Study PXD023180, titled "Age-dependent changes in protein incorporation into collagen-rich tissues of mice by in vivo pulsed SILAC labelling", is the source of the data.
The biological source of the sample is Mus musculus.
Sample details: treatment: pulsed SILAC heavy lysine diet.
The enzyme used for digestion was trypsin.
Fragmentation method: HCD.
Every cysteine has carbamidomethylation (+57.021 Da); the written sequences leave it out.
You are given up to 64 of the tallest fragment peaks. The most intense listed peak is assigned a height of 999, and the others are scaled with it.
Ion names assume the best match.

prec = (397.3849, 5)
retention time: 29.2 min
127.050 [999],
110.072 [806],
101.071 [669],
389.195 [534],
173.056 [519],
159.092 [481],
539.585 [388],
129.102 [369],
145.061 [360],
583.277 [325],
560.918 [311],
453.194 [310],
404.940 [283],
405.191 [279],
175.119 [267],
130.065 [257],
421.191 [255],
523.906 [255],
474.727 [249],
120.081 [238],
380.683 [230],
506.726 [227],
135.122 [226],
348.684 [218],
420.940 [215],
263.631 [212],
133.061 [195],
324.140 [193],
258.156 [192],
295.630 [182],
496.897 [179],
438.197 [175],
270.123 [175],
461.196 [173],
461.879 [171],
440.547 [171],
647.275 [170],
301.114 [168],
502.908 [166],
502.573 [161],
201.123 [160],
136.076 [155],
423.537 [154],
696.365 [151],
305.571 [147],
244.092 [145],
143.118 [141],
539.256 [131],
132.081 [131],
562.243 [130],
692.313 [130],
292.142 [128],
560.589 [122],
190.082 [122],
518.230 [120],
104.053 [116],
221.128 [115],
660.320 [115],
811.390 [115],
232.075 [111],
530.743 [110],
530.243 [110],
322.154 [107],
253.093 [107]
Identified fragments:
y(1) 175.119
y(2) 322.154
y(3) 453.194
y(4) 2+ 295.630
y(5) 647.275
y(5) 2+ 324.140
y(6) 2+ 380.683
y(7) 2+ 438.197
y(8) 2+ 506.726
y(10) 3+ 423.537
y(11) 2+ 692.313
y(11) 3+ 461.879
y(12) 3+ 523.906
y(2)-CH4SO 258.156
y(3)-CH4SO 389.195
y(4)-CH4SO 2+ 263.631
y(5)-CH4SO 583.277
y(5)-CH4SO 2+ 292.142
y(6)-CH4SO 2+ 348.684
y(7)-CH4SO 811.390
y(8)-CH4SO 2+ 474.727
y(9)-NH3 2+ 562.243
y(11)-CH4SO 2+ 660.320
a(2) 143.118
int. GDQ 301.114
immonium Q 101.071
immonium M 104.053
immonium H 110.072
immonium W 159.092
Interpretation: IGDQWDKQHDLGHMM(ox)R, fairly confident; else IGDQWDKQHDLGHM(ox)MR, doubtful
The fragments leave the site open.
Calculated mass: 1981.8887 Da
Precursor error: -0.3 ppm
Explained intensity: 48%
Bond coverage: 11 of 15
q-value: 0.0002
Protein: Fibronectin (Fn1, P11276)
Protein's organism: Mus musculus
Measured neutral mass: 1981.888 Da
Order taken from the database: I1-Q4, K7-Q8